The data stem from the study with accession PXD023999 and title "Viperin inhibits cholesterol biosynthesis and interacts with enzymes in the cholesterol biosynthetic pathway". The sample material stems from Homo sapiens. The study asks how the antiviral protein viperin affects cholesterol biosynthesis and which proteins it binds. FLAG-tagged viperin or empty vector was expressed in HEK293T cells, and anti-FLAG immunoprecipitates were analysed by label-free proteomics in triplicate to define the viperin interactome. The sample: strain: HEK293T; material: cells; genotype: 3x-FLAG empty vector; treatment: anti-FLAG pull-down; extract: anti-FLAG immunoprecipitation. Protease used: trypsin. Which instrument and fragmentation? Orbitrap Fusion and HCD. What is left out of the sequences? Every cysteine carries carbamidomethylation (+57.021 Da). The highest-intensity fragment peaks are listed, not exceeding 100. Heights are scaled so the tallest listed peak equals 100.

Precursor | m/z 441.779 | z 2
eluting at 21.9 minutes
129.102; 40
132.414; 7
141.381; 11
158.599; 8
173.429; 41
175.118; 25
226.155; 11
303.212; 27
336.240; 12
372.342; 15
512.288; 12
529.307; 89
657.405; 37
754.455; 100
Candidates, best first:
1. KPKPEKR: 99%
PTMs: none
Chemical formula: C39H71N13O10
Calculated monoisotopic mass: 881.5447 Da
Matched intensity: 69%
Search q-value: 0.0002
Observed mass: 881.543 Da
Residues the ladder does not order: P4-E5
Ions assigned: 754.455 -> y6; 529.307 -> y4; 657.405 -> y5; 303.212 -> y2; 175.118 -> y1; 336.240 -> b3-H2O; 226.155 -> b2